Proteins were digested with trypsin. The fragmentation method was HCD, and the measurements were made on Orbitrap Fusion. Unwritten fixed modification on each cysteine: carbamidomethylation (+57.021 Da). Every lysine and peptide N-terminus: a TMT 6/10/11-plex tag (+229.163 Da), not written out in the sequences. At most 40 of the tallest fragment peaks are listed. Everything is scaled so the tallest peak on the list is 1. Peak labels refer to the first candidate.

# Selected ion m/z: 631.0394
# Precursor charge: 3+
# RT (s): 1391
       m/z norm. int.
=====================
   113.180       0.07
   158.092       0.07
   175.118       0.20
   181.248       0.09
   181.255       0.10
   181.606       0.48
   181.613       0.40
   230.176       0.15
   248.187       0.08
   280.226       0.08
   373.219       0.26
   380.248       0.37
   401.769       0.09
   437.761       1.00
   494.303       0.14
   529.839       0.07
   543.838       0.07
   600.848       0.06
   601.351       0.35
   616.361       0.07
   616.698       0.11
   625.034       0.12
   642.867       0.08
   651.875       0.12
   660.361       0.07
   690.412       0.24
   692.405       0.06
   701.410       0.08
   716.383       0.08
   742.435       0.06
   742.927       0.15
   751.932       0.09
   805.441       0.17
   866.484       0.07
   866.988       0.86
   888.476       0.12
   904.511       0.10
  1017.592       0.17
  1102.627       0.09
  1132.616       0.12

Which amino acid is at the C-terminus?
R, arginine.

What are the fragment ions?
158.092 is y1-17; 175.118 is y1; 380.248 is b3^2; 437.761 is b4^2; 494.303 is b5^2; 543.838 is b6^2; 601.351 is b7^2; 625.034 is precursor-18^3; 642.867 is b8-18^2; 651.875 is b8^2; 690.412 is y6; 692.405 is b9-18^2; 701.410 is b9^2; 742.927 is b10-18^2; 751.932 is b10^2; 805.441 is y7; 904.511 is y8; 1017.592 is y9; 1132.616 is y10

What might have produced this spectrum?
  KGDDIVDTVTLTR (prob. 0.99)

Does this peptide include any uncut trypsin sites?
1 (after K1).

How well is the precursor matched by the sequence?
The expected m/z is 631.0349, making the error +7.2 ppm.